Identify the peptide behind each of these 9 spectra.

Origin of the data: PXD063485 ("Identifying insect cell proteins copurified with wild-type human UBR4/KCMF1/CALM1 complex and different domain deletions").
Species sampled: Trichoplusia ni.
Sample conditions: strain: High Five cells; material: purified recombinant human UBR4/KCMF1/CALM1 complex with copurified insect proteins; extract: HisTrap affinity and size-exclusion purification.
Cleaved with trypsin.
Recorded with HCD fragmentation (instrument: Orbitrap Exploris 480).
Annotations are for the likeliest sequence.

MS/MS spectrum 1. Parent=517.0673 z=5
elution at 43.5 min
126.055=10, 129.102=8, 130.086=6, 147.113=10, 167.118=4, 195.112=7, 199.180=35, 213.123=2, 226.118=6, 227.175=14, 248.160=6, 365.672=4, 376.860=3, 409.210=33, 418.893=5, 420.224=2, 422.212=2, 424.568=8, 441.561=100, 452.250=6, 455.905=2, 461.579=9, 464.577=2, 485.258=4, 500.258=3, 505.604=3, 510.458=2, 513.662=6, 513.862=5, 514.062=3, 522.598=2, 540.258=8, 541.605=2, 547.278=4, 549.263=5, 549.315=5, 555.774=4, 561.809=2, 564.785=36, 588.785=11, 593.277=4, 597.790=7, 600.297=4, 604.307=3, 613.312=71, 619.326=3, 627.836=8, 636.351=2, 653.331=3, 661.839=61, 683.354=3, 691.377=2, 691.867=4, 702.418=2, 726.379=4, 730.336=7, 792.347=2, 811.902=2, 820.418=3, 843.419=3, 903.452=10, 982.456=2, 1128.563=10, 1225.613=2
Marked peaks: 147.113 = y1; 248.160 = y2; 593.277 = y5; 730.336 = y6; 365.672 = y6++; 843.419 = y7; 422.212 = y7++; 500.258 = y9++; 564.785 = y10++; 376.860 = y10+++; 600.297 = y11++; 627.836 = b10++; 418.893 = b10+++; 691.867 = b11++; 461.579 = b11+++; 485.258 = b12+++; 820.418 = b14++; 547.278 = b14+++; 129.102 = y1-H2O; 130.086 = y1-NH3; 555.774 = y10-H2O++; 561.809 = b9-H2O++; 619.326 = b10-NH3++; 683.354 = b11-NH3++; 811.902 = b14-NH3++; 513.662 = prec-NH3^5; 513.862 = prec-NH3^5 isotope; 514.062 = prec-NH3^5 2nd isotope
Candidate: QRRERVEVSNQAEGVLHDTETK
How sure: fairly confident, 90%

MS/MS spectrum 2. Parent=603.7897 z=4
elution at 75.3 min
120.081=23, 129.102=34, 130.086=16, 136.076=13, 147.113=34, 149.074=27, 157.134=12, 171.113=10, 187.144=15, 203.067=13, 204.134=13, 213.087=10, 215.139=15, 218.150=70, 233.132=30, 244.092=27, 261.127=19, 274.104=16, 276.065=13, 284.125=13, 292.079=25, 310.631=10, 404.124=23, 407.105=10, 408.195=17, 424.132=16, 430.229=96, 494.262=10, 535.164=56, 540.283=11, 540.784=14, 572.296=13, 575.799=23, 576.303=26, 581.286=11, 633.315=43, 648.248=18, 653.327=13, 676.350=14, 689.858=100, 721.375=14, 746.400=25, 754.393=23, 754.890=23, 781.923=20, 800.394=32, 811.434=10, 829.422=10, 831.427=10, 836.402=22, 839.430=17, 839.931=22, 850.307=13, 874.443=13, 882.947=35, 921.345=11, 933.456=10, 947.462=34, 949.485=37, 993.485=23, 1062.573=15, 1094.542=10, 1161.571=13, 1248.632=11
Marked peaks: 147.113 = y1; 218.150 = y2; 430.229 = y4; 829.422 = y7; 540.283 = y9++; 575.799 = y10++; 633.315 = y11++; 689.858 = y12++; 746.400 = y13++; 781.923 = y14++; 839.430 = y15++; 882.947 = y16++; 292.079 = b2; 407.105 = b3; 535.164 = b4; 648.248 = b5; 850.307 = b7; 921.345 = b8; 129.102 = y1-H2O; 130.086 = y1-NH3; 203.067 = internal-SD; 213.087 = internal-DP; 244.092 = internal-DQ; 274.104 = internal-SDA; 276.065 = internal-C[+57.0215]D; 284.125 = internal-PDA; 404.124 = internal-C[+57.0215]DQ; 540.784 = y9++ isotope; 576.303 = y10++ isotope; 839.931 = y15++ isotope
Candidate: MC[+57.0215]DQISDAILDAHLRQDPDAK
How sure: confident, 99%

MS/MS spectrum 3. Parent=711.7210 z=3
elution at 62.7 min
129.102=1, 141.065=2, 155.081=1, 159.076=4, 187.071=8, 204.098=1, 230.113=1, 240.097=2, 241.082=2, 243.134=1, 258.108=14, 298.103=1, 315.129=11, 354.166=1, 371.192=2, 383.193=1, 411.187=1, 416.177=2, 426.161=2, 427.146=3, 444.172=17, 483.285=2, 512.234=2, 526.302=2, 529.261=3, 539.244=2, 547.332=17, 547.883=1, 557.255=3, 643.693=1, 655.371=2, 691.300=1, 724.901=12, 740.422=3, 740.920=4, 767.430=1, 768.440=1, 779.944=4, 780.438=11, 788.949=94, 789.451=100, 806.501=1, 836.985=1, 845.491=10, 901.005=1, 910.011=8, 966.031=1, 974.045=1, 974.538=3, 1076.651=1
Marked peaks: 547.332 = y10++; 655.371 = y12++; 740.422 = y14++; 788.949 = y15++; 845.491 = y16++; 910.011 = y17++; 974.045 = y18++; 187.071 = b2; 315.129 = b3; 444.172 = b4; 557.255 = b5; 129.102 = y1-H2O; 806.501 = y7-NH3; 779.944 = y15-H2O++; 780.438 = y15-NH3++; 836.985 = y16-NH3++; 901.005 = y17-H2O++; 298.103 = b3-NH3; 426.161 = b4-H2O; 427.146 = b4-NH3; 539.244 = b5-H2O; 159.076 = a2; 416.177 = a4; 529.261 = a5; 155.081 = internal-PG; 230.113 = internal-EQ-CO; 240.097 = internal-EQ-H2O; 243.134 = internal-EI; 258.108 = internal-EQ; 371.192 = internal-QEI; 740.920 = y14++ isotope; 789.451 = y15++ isotope
Candidate: GEQEIPGLTDGNVPRRLGPK
How sure: fairly confident, 90%

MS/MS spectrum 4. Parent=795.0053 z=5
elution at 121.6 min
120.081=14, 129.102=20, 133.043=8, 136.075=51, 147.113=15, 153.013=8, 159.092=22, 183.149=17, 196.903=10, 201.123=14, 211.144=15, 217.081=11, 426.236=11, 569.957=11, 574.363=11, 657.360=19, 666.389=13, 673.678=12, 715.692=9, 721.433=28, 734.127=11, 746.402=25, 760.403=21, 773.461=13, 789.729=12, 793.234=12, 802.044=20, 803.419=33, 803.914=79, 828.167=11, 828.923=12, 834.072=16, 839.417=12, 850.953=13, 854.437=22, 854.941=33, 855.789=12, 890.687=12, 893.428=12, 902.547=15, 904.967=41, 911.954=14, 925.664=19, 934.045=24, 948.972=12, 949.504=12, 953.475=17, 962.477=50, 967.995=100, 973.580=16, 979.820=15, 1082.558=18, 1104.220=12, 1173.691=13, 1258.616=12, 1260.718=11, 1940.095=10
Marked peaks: 147.113 = y1; 574.363 = y5; 902.547 = y8; 973.580 = y9; 1173.691 = y11; 1260.718 = y12; 666.389 = y13++; 746.402 = y14++; 803.914 = y15++; 854.437 = y16++; 569.957 = y16+++; 904.967 = y17++; 962.477 = y18++; 211.144 = b2; 893.428 = b8; 803.419 = b15++; 967.995 = b18++; 129.102 = y1-H2O; 953.475 = y18-H2O++; 850.953 = b16-H2O++; 183.149 = a2; 201.123 = internal-SL; 217.081 = internal-TD; 120.081 = F immonium; 133.043 = C(cam) immonium; 854.941 = y16++ isotope
Candidate: LPFGTFTEIERAGVSLTDIDTTDC[+57.0215]ASSLASLQSLARK
How sure: fairly confident, 90%

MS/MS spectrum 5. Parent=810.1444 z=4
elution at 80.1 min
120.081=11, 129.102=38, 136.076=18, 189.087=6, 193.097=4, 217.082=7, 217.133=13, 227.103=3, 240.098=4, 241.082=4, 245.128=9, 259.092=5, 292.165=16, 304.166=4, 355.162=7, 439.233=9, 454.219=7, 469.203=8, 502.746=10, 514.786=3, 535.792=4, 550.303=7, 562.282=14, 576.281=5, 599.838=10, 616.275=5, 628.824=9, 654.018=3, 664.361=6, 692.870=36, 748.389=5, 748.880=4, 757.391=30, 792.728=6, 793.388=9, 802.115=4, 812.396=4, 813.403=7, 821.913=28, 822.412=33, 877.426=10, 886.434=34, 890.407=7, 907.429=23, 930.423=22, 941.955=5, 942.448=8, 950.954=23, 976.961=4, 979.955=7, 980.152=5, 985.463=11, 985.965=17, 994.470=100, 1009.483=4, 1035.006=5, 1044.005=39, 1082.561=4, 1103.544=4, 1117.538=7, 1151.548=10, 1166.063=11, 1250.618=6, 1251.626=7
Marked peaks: 514.786 = y8++; 550.303 = y9++; 599.838 = y10++; 664.361 = y11++; 692.870 = y12++; 757.391 = y13++; 821.913 = y14++; 886.434 = y15++; 950.954 = y16++; 994.470 = y17++; 1044.005 = y18++; 1117.538 = y19++; 1166.063 = y20++; 292.165 = b2; 439.233 = b3; 793.388 = b6; 907.429 = b7; 454.219 = b7++; 502.746 = b8++; 1151.548 = b9; 576.281 = b9++; 1250.618 = b10; 129.102 = y1-H2O; 748.389 = y13-H2O++; 748.880 = y13-NH3++; 813.403 = y14-NH3++; 877.426 = y15-H2O++; 941.955 = y16-H2O++; 942.448 = y16-NH3++; 985.463 = y17-H2O++; 985.965 = y17-NH3++; 1035.006 = y18-H2O++; 890.407 = b7-NH3; 189.087 = internal-SE-CO; 217.082 = internal-SE; 217.133 = internal-FP-CO; 227.103 = internal-PE; 241.082 = internal-EE-H2O; 245.128 = internal-FP; 259.092 = internal-EE; 355.162 = internal-PEQ; 469.203 = internal-PEQN; 120.081 = F immonium; 136.076 = Y immonium; 822.412 = y14++ isotope; 1251.626 = b10 isotope
Candidate: YKFPEQNPFVSEEEEGEVASVGYRYRK
How sure: confident, 99%

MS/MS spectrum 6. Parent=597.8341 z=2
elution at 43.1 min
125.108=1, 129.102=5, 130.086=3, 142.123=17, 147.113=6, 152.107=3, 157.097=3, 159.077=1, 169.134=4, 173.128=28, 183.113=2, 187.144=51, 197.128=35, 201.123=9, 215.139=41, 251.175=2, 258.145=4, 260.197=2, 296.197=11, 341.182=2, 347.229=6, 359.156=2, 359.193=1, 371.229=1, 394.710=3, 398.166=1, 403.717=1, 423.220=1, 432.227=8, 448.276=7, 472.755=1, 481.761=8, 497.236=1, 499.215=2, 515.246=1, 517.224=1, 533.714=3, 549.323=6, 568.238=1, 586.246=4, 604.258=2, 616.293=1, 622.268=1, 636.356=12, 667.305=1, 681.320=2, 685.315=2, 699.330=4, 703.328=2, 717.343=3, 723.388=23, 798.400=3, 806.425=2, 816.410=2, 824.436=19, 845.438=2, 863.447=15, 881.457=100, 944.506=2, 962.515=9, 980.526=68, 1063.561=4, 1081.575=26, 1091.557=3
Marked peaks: 147.113 = y1; 260.197 = y2; 347.229 = y3; 448.276 = y4; 549.323 = y5; 636.356 = y6; 723.388 = y7; 824.436 = y8; 881.457 = y9; 980.526 = y10; 1081.575 = y11; 215.139 = b2; 371.229 = b4; 129.102 = y1-H2O; 130.086 = y1-NH3; 806.425 = y8-H2O; 403.717 = y8-H2O++; 863.447 = y9-H2O; 432.227 = y9-H2O++; 962.515 = y10-H2O; 481.761 = y10-H2O++; 1063.561 = y11-H2O; 197.128 = b2-H2O; 296.197 = b3-H2O; 187.144 = a2; 157.097 = internal-VG; 159.077 = internal-GT; 173.128 = internal-TV-CO; 183.113 = internal-TV-H2O; 201.123 = internal-TV; 258.145 = internal-TVG; 359.193 = internal-TVGT
Candidate: ITVGTSSTTSIK
How sure: confident, 99%

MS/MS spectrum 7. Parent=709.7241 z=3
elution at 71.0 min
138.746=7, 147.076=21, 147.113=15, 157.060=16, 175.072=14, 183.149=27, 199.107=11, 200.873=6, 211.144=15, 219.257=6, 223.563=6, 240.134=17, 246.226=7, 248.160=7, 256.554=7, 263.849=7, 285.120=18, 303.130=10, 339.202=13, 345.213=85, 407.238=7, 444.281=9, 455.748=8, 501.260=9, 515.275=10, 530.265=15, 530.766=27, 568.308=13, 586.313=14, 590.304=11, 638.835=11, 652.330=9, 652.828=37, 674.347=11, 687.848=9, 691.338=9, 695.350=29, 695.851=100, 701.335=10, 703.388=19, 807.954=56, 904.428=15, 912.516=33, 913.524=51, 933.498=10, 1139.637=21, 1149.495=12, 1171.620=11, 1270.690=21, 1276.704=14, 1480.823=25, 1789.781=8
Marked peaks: 147.113 = y1; 248.160 = y2; 345.213 = y3; 444.281 = y4; 912.516 = y9; 1139.637 = y11; 1276.704 = y12; 807.954 = y16++; 175.072 = b2; 303.130 = b3; 157.060 = b2-H2O; 285.120 = b3-H2O; 147.076 = a2; 240.134 = internal-PAA; 339.202 = internal-QPI; 568.308 = internal-PSNVAV; 590.304 = internal-PAAVHN
Candidate: SSQPIPAAVHNLPSNVAVPTK
How sure: confident, 99%

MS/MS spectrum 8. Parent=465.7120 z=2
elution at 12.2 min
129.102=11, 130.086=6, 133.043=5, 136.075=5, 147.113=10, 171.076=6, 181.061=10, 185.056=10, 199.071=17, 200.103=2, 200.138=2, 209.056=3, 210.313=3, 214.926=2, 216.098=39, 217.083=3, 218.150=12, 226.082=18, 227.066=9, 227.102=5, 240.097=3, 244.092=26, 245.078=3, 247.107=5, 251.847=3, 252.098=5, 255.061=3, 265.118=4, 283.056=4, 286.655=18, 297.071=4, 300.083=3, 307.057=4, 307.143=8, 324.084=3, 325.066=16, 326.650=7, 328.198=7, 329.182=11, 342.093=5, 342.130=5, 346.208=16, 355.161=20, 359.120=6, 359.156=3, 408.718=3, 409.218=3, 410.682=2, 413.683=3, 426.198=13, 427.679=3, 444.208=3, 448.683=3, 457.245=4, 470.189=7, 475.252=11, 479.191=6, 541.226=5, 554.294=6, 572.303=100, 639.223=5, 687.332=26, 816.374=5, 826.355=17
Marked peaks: 147.113 = y1; 218.150 = y2; 346.208 = y3; 475.252 = y4; 572.303 = y5; 286.655 = y5++; 687.332 = y6; 816.374 = y7; 244.092 = b2; 359.120 = b3; 129.102 = y1-H2O; 130.086 = y1-NH3; 200.138 = y2-H2O; 328.198 = y3-H2O; 329.182 = y3-NH3; 457.245 = y4-H2O; 554.294 = y5-H2O; 226.082 = b2-H2O; 227.066 = b2-NH3; 342.093 = b3-NH3; 216.098 = a2; 200.103 = internal-QA; 217.083 = internal-ED-CO; 227.102 = internal-PE; 245.078 = internal-ED; 342.130 = internal-EDP; 355.161 = internal-PEQ; 426.198 = internal-PEQA; 470.189 = internal-DPEQ
Candidate: NEDPEQAK
How sure: confident, 99%

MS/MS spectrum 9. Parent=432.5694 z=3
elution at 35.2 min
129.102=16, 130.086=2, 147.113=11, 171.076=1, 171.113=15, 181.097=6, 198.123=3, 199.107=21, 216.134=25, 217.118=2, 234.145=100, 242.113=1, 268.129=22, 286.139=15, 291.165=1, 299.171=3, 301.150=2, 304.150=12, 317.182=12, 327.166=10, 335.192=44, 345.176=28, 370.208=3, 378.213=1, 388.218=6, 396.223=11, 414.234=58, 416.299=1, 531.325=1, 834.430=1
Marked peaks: 147.113 = y1; 416.299 = y3; 531.325 = y4; 834.430 = y7; 129.102 = y1-H2O; 130.086 = y1-NH3
Candidate: KYGISSEDLRK
How sure: fairly confident, 90%